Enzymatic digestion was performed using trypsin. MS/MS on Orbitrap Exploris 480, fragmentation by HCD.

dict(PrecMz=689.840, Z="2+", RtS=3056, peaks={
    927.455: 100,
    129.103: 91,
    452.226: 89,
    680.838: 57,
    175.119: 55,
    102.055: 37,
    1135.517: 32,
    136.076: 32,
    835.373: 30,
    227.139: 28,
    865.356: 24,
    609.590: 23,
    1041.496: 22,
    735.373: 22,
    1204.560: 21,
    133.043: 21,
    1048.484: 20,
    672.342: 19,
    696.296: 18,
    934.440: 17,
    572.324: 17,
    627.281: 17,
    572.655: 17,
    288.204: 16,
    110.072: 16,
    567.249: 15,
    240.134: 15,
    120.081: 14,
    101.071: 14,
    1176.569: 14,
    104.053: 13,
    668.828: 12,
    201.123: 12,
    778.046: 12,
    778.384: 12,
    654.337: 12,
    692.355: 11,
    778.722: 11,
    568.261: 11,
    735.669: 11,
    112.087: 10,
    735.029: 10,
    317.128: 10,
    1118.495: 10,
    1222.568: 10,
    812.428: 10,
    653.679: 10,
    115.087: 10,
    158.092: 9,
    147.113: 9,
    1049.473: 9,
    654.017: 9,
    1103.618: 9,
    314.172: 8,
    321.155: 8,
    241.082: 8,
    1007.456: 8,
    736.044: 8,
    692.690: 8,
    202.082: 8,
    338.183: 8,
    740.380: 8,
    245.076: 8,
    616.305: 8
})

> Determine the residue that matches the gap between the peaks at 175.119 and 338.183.
Observed difference: 163.064. Matching residue: tyrosine (Y). Residue mass: 163.063.

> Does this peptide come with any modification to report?
Yes, it bears acetylation on the N-terminus.

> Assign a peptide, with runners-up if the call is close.
#1 (ac)-ALSNVREDNYR - 99%

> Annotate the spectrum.
175.12 y(1) +R, 338.18 y(2) +Y, 452.23 y(3) +N, 567.25 y(4) +D, 696.30 y(5) +E, 227.14 b(2) +(ac)-AL, 314.17 b(3) +S, 812.43 b(7), 927.46 b(8) +D, 1041.50 b(9) +N, 1204.56 b(10) +Y, 158.09 y(1)-NH3, 321.16 y(2)-NH3, 835.37 y(6)-NH3, 934.44 y(7)-NH3, 1048.48 y(8)-NH3, 1135.52 y(9)-NH3, 568.26 y(9)-NH3++, 1176.57 a(10), 680.84 p-H2O++, 201.12 int LS, 202.08 int SN, 245.08 int ED, 102.06 Imm-E, 112.09 Imm-R-NH3, 136.08 Imm-Y